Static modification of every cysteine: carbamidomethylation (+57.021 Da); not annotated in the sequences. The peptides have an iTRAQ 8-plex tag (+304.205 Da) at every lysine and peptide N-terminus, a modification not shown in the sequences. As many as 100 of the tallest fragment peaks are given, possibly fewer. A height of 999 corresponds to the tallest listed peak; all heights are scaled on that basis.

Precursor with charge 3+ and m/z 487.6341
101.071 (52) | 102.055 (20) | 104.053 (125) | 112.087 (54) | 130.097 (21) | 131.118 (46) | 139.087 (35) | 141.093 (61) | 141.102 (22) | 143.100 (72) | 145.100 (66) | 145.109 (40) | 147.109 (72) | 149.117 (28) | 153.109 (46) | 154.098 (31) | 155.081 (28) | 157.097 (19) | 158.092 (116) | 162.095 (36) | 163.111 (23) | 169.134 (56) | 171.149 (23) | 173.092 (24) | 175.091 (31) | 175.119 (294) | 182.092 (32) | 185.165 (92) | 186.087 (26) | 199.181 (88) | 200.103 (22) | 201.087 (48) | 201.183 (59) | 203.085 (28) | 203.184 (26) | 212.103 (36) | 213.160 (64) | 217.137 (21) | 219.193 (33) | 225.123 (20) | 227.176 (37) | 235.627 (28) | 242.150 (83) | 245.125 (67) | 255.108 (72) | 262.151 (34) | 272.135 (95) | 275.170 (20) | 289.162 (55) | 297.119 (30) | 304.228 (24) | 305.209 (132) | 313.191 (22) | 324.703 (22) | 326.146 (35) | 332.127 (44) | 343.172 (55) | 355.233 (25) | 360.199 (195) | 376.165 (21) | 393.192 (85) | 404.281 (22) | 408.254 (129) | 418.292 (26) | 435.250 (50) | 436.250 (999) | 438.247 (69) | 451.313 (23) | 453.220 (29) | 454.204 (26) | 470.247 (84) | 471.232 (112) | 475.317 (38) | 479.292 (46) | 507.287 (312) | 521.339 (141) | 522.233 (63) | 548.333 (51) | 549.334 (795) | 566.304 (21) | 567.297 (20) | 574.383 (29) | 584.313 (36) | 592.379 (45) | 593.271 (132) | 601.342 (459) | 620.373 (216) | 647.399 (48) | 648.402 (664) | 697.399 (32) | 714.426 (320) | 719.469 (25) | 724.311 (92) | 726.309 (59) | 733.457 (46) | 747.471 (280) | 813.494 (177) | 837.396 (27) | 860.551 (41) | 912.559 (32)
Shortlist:
#1 MLVVLLQANR (confidence 99%)
Molecular formula: C58[13C]7H117N18[15N]O16S | Calculated mass: 1459.8852 Da | Mass error: -3.2 ppm | Bond coverage: 8 of 9 | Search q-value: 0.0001 | Taxon: Homo sapiens | Neutral mass: 1459.880 Da | Order not fixed by the main ion series: L6-Q7
Annotated peaks:
436.250 → b1
549.334 → b2
648.402 → b3
601.342 → y5
714.426 → y6
175.119 → y1
747.471 → b4
360.199 → y3
813.494 → y7
521.339 → a2
408.254 → a1
104.053 → imm. M
158.092 → y1-NH3
471.232 → y4-NH3
272.135 → y2-NH3
185.165 → int(LV-CO)
199.181 → int(LL-CO)
470.247 → y4-H2O
242.150 → int(LQ)
213.160 → int(LV)
289.162 → y2
343.172 → y3-NH3
112.087 → imm. R-NH3
101.071 → imm. Q
860.551 → b5
227.176 → int(LL)
584.313 → y5-NH3
697.399 → y6-NH3
912.559 → y8
186.087 → int(AN)
355.233 → int(LLQ)
200.103 → int(QA)
Another precursor seems to contribute: MALLMAEMSR, 3+, precursor 486.26. Ions: y2 262.151, y3 393.192, b2 507.287, y4 522.233, y5 593.271, b3 620.373, y6 724.311, b4 733.457, y7 837.396

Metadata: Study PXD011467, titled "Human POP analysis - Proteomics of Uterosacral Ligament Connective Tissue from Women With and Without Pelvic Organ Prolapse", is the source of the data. The sample was taken from Homo sapiens. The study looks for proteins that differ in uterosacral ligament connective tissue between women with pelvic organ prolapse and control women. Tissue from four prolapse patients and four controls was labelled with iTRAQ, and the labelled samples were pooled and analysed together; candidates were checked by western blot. Conditions of this sample: material: uterosacral ligament connective tissue. Protein cleavage by trypsin. For these measurements the instrument was Q Exactive.